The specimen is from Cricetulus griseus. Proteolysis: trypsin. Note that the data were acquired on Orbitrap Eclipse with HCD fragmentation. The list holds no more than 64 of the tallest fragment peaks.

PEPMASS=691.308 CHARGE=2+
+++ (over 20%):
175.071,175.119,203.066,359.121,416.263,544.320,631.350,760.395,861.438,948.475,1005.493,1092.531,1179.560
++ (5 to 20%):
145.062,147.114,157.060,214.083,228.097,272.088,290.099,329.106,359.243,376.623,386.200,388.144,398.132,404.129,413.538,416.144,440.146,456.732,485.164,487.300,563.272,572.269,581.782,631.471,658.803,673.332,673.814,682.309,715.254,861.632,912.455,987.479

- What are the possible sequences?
  SDSSGSTESGAGAIR
Confidence in the match: 99%

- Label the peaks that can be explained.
  y1 175.119
y3 359.243
y4 416.263
y5 487.300
y6 544.320
y7 631.350
y8 760.395
y9 861.438
y10 948.475
y11 1005.493
y12 1092.531
y13 1179.560
b2 203.066
b3 290.099
y11-18 987.479
b3-18 272.088
b4-18 359.121
b5-18 416.144
a2 175.071
p-18^2 682.309
SG internal 145.062